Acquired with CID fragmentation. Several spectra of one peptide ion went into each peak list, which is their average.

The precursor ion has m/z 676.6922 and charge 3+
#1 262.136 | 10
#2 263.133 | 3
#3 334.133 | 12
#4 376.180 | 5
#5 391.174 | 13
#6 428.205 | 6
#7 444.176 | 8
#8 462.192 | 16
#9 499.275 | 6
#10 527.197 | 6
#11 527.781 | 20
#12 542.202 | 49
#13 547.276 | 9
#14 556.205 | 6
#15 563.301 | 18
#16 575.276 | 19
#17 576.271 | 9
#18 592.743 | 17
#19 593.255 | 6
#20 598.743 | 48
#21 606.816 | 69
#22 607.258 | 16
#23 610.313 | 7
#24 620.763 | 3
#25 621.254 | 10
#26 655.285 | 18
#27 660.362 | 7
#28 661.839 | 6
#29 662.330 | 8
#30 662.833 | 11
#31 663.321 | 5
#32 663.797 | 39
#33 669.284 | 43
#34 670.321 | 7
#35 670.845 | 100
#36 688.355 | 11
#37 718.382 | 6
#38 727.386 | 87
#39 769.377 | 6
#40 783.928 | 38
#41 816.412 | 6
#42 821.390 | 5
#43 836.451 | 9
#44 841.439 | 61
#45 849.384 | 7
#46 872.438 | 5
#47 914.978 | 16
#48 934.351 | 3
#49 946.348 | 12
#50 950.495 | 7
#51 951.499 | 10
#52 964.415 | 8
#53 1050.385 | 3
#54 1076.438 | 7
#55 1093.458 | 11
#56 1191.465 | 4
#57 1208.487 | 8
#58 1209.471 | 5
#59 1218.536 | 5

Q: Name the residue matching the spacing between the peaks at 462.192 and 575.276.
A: A gap of 113.084 fits leucine or isoleucine (L/I), residue mass 113.084.

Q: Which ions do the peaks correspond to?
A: {"499.275": "y10++", "527.781": "y11++ +G", "563.301": "y12++ +A", "606.816": "y13++ +S", "670.845": "y14++ +Q", "727.386": "y15++ +L", "783.928": "y16++ +I", "841.439": "y17++ +D", "914.978": "y18++ +F", "610.313": "y18+++", "950.495": "y19++ +A", "462.192": "b5", "575.276": "b6 +I", "688.355": "b7 +L", "816.412": "b8 +Q", "661.839": "y14-H2O++", "662.330": "y14-NH3++", "718.382": "y15-H2O++", "444.176": "b5-H2O", "547.276": "a6", "660.362": "a7", "334.133": "internal-AFD", "376.180": "internal-FDI", "576.271": "b6 isotope", "662.833": "y14-NH3++ isotope"}

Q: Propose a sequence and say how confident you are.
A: GAAFDILQSAGGSPASLRPGR - very strong